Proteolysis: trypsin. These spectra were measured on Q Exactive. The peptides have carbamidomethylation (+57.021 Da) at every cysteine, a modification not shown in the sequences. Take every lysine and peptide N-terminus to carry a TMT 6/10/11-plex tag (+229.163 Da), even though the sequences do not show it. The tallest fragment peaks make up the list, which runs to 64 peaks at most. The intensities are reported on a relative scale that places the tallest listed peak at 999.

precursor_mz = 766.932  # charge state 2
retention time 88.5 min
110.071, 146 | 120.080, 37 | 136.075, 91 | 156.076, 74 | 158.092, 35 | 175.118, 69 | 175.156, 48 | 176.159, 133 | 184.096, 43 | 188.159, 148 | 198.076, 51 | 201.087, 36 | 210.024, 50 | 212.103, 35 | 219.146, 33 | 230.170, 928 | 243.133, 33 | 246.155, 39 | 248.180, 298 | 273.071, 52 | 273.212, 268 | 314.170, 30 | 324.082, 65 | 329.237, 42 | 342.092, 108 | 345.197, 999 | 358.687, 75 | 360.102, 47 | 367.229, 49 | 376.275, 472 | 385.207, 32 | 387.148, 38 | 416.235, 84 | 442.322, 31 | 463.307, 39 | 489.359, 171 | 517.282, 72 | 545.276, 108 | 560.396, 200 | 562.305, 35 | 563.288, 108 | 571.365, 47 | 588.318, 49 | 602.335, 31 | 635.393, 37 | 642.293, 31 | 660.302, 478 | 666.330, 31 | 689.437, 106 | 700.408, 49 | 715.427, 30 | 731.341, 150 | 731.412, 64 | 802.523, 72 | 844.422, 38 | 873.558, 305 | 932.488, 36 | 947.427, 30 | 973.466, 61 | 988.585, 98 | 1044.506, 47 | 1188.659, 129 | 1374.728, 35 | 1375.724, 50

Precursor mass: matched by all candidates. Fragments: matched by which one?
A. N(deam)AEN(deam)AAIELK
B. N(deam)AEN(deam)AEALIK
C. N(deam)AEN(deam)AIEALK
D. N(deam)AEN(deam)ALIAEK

N(deam)AEN(deam)AIEALK, labeled C.

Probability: 99%
Peaks accounted for:
376.275  y1
489.359  y2
560.396  y3
689.437  y4
802.523  y5
873.558  y6
988.585  y7
1188.659  y9
345.197  b1
416.235  b2
545.276  b3
660.302  b4
731.341  b5
844.422  b6
973.466  b7
1044.506  b8
642.293  b4-H2O
517.282  a3
201.087  int AE
243.133  int IE
314.170  int AIE
385.207  int AIEA
387.148  int AEN(deam)A
230.170  whole tag